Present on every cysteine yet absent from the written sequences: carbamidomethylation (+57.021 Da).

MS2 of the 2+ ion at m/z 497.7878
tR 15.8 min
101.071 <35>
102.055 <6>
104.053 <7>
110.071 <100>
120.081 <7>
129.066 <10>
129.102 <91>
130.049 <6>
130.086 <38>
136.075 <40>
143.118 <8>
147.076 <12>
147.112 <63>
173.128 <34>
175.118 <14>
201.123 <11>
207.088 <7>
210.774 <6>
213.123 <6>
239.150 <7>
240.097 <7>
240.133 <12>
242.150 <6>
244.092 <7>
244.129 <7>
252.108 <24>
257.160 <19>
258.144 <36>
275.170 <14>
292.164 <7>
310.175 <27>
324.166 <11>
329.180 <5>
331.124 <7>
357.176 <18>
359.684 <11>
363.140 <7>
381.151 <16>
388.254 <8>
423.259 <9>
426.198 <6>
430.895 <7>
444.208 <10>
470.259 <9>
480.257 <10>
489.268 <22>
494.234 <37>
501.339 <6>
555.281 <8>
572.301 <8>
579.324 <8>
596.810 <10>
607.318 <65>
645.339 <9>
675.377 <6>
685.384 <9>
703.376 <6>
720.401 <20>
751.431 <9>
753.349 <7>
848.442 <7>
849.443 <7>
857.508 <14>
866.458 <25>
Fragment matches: 147.112 is y1 +K, 275.170 is y2 +Q, 388.254 is y3 +I, 501.339 is y4 +L, 857.508 is y7 +NEI, 252.108 is b2 +HN, 381.151 is b3 +E, 494.234 is b4 +I, 607.318 is b5 +L, 720.401 is b6 +I, 129.102 is y1-H2O, 130.086 is y1-NH3, 257.160 is y2-H2O, 258.144 is y2-NH3, 363.140 is b3-H2O, 703.376 is b6-NH3, 579.324 is a5, 489.268 is precursor-NH3²⁺, 242.150 is int IQ, 244.092 is int NE, 357.176 is int NEI, 470.259 is int NEIL, 101.071 is imm. Q, 102.055 is imm. E, 110.071 is imm. H
Best candidate: HNEILIQK
Chance of being right: 99%
Formula: C44H75N13O13
Theoretical neutral mass: 993.5607 Da
Precursor mass error: +0.3 ppm
Share of listed intensity explained: 62%
Bonds covered: 7 of 7
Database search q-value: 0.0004
Order not shown by the fragments: none

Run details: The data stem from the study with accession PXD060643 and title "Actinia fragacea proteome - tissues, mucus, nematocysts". Sample source (organism): Actinia fragacea. The sample: extract: SDT buffer protein extract, trypsin digest. Digestion protease: trypsin. Instrument | Q Exactive HF.